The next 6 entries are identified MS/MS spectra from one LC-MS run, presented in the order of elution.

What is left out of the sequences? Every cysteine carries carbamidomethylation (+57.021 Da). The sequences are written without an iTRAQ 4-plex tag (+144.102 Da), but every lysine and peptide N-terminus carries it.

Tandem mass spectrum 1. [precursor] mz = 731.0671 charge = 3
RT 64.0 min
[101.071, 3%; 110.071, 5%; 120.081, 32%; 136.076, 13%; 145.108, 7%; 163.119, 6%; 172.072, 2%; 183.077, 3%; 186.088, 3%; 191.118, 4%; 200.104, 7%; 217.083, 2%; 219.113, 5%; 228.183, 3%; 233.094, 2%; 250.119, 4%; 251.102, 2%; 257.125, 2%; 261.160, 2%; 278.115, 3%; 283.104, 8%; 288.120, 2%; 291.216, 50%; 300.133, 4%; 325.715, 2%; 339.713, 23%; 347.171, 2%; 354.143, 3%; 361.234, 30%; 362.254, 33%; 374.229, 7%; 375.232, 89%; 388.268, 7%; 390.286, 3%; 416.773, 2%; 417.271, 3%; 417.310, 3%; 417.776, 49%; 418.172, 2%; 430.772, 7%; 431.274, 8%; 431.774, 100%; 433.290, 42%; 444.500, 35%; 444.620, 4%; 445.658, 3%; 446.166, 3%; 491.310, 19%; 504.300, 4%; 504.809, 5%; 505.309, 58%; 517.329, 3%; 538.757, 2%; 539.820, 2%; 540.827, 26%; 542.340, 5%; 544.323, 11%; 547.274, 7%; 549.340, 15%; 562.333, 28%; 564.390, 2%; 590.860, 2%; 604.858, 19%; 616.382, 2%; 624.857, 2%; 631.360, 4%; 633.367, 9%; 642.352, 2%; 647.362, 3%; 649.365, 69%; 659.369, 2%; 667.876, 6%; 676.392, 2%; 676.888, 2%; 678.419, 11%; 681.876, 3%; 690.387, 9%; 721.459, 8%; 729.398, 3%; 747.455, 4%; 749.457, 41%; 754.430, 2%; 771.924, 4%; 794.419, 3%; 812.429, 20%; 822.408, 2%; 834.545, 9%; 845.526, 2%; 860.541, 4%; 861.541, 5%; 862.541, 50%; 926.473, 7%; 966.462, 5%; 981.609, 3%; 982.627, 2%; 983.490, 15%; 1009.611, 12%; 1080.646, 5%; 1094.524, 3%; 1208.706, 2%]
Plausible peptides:
1. KFNALFAQGNYSEAAK, very high, 99%
Mods: only the fixed ones | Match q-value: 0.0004
Fragment matches: 431.774 [b5^2], 375.232 [b4^2], 649.365 [y5], 505.309 [b6^2], 862.541 [b5], 291.216 [y1], 433.290 [y3], 749.457 [b4], 362.254 [y2], 120.081 [Imm-F], 562.333 [y4], 540.827 [b7^2], 339.713 [b3^2], 812.429 [y6], 604.858 [b8^2], 983.490 [y8], 136.076 [Imm-Y], 1009.611 [b6], 544.323 [y4-H2O], 678.419 [b3], 690.387 [b10^2], 633.367 [b9^2], 834.545 [a5], 721.459 [a4], 200.104 [int AQ], 926.473 [y7], 145.108 [intact tag], 547.274 [y9-H2O^2], 1080.646 [b7], 219.113 [int FA], 966.462 [y8-NH3], 771.924 [b11^2], 191.118 [int FA-CO], 250.119 [int NY-CO], 631.360 [y5-H2O], 300.133 [int QGN], 417.310 [b1], 101.071 [Imm-Q], 186.088 [int NA], 681.876 [b10-NH3^2], 278.115 [int NY], 794.419 [y6-H2O], 1094.524 [y9-NH3], 981.609 [a6], 624.857 [b9-NH3^2], 172.072 [int GN], 233.094 [int YS-H2O], 257.125 [int AQG], 1208.706 [b8], 288.120 [int SEA], 261.160 [int LF], 251.102 [int YS], 217.083 [int SE], 347.171 [int FAQ]

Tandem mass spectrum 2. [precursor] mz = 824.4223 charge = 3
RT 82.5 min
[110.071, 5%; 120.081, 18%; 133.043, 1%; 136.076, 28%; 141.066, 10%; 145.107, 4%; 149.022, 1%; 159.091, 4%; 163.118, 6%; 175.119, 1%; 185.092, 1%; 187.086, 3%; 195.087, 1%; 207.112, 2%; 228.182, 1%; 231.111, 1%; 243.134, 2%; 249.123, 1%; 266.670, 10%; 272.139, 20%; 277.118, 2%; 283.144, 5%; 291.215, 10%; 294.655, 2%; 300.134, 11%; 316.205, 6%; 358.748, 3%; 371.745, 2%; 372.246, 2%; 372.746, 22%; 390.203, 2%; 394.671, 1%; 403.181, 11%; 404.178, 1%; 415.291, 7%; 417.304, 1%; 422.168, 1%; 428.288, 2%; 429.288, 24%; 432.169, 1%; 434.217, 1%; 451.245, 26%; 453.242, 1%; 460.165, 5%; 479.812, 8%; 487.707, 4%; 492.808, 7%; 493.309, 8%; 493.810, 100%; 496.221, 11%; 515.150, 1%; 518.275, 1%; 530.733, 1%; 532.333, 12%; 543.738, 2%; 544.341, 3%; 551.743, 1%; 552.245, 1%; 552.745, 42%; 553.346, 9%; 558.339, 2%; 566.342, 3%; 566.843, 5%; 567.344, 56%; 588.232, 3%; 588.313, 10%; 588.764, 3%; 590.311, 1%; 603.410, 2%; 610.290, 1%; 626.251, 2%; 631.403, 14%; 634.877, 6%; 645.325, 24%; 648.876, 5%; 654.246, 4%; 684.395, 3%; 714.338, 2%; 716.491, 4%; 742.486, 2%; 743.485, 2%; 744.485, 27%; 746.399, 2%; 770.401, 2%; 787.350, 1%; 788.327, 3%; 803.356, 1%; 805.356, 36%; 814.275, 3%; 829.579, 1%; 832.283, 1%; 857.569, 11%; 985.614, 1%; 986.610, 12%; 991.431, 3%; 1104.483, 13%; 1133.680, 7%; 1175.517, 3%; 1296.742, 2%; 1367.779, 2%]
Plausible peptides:
1. KDVILQDDDVECTMTEK, high, 90%
Mods: only the fixed ones | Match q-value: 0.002
Fragment matches: 744.485 [b4], 429.288 [b5^2], 372.746 [b4^2], 631.403 [b3], 532.333 [b2], 857.569 [b5], 266.670 [b2^2], 291.215 [y1], 316.205 [b3^2], 145.107 [intact tag], 716.491 [a4], 603.410 [a3], 417.304 [b1], 829.579 [a5], 133.043 [Imm-C(cam)]

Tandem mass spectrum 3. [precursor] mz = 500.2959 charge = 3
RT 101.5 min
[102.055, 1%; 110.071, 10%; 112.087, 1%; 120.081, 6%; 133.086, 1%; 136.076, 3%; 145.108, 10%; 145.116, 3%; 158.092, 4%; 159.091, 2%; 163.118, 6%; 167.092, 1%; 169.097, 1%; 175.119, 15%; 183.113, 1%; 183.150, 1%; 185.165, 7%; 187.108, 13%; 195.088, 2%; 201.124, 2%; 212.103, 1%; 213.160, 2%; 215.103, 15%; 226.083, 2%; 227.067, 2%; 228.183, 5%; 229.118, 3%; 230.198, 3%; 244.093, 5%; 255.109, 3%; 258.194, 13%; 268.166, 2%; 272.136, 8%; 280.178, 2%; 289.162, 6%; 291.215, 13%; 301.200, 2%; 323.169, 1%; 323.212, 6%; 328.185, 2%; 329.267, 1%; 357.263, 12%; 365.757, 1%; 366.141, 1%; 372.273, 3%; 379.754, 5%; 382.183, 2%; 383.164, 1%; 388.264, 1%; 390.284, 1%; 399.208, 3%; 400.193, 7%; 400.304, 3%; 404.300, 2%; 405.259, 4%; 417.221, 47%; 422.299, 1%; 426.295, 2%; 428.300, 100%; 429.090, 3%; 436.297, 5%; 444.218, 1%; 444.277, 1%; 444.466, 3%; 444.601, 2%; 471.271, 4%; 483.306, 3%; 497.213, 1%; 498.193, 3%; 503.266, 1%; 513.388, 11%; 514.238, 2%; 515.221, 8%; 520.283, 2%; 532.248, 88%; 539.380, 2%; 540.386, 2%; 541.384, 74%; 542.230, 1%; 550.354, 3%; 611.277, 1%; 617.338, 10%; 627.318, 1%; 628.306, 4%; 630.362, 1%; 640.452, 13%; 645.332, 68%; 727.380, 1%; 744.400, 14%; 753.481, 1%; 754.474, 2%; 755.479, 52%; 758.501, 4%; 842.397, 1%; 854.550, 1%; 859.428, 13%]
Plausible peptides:
1. LVAIVDVIDQNR, very high, 99%
Mods: only the fixed ones | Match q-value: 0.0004
Fragment matches: 428.300 [b3], 532.248 [y4], 541.384 [b4], 645.332 [y5], 755.479 [b6], 417.221 [y3], 175.119 [y1], 215.103 [int VD], 744.400 [y6], 640.452 [b5], 859.428 [y7], 187.108 [int VD-CO], 258.194 [b1], 357.263 [b2], 513.388 [a4], 515.221 [y4-NH3], 272.136 [y2-NH3], 185.165 [int IV-CO], 400.193 [y3-NH3], 289.162 [y2], 244.093 [int DQ], 628.306 [y5-NH3], 158.092 [y1-NH3], 400.304 [a3], 230.198 [a1], 399.208 [y3-H2O], 229.118 [int ID], 201.124 [int ID-CO], 213.160 [int IV], 328.185 [int IVD], 514.238 [y4-H2O], 627.318 [y5-H2O], 842.397 [y7-NH3], 329.267 [a2], 854.550 [b7], 112.087 [Imm-R-NH3], 323.169 [y5^2], 727.380 [y6-NH3]

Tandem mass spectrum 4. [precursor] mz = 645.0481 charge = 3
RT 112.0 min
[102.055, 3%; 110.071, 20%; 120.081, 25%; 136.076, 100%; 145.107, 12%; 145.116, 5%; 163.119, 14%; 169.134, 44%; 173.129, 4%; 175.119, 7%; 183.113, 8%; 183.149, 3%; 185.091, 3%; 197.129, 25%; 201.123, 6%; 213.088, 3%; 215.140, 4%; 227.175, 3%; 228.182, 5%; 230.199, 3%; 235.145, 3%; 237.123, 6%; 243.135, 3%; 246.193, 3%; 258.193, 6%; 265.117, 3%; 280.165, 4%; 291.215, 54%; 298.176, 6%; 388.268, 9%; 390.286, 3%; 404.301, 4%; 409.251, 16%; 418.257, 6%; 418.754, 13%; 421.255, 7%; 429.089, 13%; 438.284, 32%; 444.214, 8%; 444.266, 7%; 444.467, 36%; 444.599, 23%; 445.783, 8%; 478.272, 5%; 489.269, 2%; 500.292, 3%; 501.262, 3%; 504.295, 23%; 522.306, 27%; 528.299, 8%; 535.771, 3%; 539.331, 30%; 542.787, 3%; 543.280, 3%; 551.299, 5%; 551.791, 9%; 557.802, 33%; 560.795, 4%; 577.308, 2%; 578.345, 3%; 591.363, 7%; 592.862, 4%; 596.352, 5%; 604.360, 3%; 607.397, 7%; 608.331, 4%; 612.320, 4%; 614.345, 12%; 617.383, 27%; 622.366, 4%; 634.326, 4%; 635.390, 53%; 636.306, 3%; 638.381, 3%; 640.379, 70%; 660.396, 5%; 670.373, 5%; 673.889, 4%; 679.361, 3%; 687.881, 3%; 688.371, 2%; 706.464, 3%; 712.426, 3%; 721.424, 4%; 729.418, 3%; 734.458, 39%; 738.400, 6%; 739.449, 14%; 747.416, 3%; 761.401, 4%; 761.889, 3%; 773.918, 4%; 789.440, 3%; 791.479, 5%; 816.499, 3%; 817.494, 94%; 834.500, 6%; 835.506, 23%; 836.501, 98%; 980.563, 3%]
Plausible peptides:
1. LYTLVTYVPVTTFK, very high, 99%
Mods: only the fixed ones | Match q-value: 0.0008
Fragment matches: 136.076 [Imm-Y], 836.501 [y6], 817.494 [b6-H2O], 640.379 [y4], 291.215 [y1], 635.390 [b4], 169.134 [int VP-CO], 734.458 [b5], 438.284 [y2], 539.331 [y3], 617.383 [b4-H2O], 522.306 [b3], 197.129 [int VP], 120.081 [Imm-F], 835.506 [b6], 504.295 [b3-H2O], 739.449 [y5], 418.754 [y6^2], 183.113 [int VT-H2O], 607.397 [a4], 421.255 [b2], 298.176 [int PVT], 258.193 [b1], 201.123 [int VT], 237.123 [int YT-CO], 622.366 [y4-H2O], 215.140 [int TL], 280.165 [int PVT-H2O], 173.129 [int VT-CO], 980.563 [b7-H2O], 265.117 [int YT], 230.199 [a1], 706.464 [a5]

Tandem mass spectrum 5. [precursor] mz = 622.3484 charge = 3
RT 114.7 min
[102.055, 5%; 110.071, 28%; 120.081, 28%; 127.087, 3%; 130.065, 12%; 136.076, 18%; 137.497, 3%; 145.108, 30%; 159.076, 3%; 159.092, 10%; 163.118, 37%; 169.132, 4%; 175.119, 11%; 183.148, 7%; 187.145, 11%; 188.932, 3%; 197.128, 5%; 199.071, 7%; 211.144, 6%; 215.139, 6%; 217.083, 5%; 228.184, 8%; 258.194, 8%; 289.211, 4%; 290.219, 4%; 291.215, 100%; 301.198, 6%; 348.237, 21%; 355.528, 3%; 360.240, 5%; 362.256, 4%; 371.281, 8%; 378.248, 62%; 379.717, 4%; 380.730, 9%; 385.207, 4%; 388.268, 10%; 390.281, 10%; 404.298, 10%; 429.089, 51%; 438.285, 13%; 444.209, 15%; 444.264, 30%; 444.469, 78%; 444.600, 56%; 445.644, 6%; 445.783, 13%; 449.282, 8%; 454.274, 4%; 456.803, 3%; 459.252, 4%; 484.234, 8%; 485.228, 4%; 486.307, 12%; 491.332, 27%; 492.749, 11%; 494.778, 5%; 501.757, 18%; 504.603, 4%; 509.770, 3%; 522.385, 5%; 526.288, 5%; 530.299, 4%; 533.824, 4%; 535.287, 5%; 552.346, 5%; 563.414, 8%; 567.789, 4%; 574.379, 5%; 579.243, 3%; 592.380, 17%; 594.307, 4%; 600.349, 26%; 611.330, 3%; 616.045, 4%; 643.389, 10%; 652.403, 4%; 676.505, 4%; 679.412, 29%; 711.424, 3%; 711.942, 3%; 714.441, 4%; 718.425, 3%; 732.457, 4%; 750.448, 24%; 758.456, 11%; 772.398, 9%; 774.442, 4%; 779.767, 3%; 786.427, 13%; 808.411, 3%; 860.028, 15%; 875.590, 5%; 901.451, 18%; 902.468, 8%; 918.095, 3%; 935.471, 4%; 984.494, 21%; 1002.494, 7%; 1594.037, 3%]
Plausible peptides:
1. LLDNWDTLASTLSK, very high, 99%
Mods: only the fixed ones | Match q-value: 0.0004
Fragment matches: 291.215 [y1], 378.248 [y2], 145.108 [intact tag], 679.412 [y5], 491.332 [y3], 600.349 [b4], 750.448 [y6], 984.494 [b7-H2O], 901.451 [b6], 592.380 [y4], 786.427 [b5], 486.307 [b3], 159.092 [Imm-W], 371.281 [b2], 258.194 [b1], 1002.494 [b7], 360.240 [y2-H2O]

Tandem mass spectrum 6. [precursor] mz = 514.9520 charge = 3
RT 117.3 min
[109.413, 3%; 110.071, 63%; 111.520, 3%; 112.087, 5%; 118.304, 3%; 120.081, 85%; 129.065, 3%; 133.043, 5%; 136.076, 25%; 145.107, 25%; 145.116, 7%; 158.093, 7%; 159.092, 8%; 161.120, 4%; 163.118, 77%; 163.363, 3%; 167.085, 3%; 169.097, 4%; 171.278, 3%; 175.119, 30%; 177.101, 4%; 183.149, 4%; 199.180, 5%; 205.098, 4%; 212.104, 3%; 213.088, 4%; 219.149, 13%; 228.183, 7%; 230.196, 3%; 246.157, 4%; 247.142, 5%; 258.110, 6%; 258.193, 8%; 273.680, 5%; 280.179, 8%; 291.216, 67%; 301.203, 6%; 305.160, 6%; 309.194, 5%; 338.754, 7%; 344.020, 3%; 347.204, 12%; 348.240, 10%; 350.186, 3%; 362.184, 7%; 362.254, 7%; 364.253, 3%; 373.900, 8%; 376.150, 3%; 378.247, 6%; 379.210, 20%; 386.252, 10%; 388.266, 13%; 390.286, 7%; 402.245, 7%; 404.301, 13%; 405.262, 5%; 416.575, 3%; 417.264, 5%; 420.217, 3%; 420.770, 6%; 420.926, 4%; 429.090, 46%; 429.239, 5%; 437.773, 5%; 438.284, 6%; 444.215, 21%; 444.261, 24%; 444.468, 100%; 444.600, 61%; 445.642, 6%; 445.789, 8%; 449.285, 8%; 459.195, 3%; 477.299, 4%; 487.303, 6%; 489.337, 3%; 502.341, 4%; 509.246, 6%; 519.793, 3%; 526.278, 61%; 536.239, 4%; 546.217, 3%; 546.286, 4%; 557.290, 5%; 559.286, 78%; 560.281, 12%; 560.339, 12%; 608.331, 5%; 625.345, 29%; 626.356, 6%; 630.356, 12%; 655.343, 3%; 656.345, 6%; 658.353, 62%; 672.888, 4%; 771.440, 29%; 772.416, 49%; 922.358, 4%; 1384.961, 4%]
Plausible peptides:
1. TTPDVIFVFGFR, very high, 99%
Mods: only the fixed ones | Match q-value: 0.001
Fragment matches: 120.081 [Imm-F], 559.286 [b4], 658.353 [b5], 526.278 [y4], 772.416 [y6], 175.119 [y1], 771.440 [b6], 625.345 [y5], 444.261 [b3], 379.210 [y3], 630.356 [a5], 347.204 [b2], 158.093 [y1-NH3], 362.184 [y3-NH3], 305.160 [y2-NH3], 509.246 [y4-NH3], 112.087 [Imm-R-NH3], 246.157 [b1]

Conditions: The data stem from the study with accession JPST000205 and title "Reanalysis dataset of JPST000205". Species: Homo sapiens. iTRAQ 4-plex labelled peptides from HCT116 clones, SCX fractionation, reversed-phase LC-MS/MS on LTQ Orbitrap Velos with HCD (and CID) fragmentation. Experimental condition: strain: HCT116; material: cells; health: colorectal cancer; itraq mix: metastatic clone (116, 117) vs non-metastatic parent clone (114, 115). The proteins were cleaved with trypsin. The measurements were made on LTQ Orbitrap Velos.